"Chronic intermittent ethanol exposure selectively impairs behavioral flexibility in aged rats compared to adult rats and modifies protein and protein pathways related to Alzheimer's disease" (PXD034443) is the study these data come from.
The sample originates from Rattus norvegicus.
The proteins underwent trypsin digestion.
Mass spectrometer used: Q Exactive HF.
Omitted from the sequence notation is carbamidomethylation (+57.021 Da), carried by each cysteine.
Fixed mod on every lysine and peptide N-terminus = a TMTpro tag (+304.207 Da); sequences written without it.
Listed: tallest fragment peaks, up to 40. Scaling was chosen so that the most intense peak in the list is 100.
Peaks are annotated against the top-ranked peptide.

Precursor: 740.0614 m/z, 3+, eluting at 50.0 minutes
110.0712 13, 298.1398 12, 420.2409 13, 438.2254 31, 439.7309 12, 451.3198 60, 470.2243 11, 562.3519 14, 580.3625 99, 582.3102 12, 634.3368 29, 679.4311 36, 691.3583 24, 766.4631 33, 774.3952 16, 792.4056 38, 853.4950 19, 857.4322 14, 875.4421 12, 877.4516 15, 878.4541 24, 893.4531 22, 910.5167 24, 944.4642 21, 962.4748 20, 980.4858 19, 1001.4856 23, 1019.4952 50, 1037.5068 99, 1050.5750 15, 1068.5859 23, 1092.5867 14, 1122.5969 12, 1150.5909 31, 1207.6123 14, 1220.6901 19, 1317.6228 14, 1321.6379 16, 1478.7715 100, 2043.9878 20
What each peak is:
m/z 451.3198: y_1
m/z 580.3625: y_2
m/z 679.4311: y_3
m/z 766.4631: y_4
m/z 853.4950: y_5
m/z 910.5167: y_6
m/z 1068.5859: y_8
m/z 420.2409: b_1
m/z 634.3368: b_3
m/z 691.3583: b_4
m/z 792.4056: b_5
m/z 893.4531: b_6
m/z 980.4858: b_7
m/z 1037.5068: b_8
m/z 1150.5909: b_9
m/z 1207.6123: b_10
m/z 562.3519: y_2-H2O
m/z 1050.5750: y_8-H2O
m/z 1220.6901: y_10-H2O
m/z 774.3952: b_5-H2O
m/z 875.4421: b_6-H2O
m/z 962.4748: b_7-H2O
m/z 1019.4952: b_8-H2O
m/z 1122.5969: a_9
Sequence: DVN[Deamidated]GTTSGIGTGSSVEK - very strong, 98%
Mods: deamidation on N3; Theoretical neutral mass: 2217.1622 Da; Share of listed intensity explained: 68%; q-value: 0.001; Order not shown by the fragments: V2-N3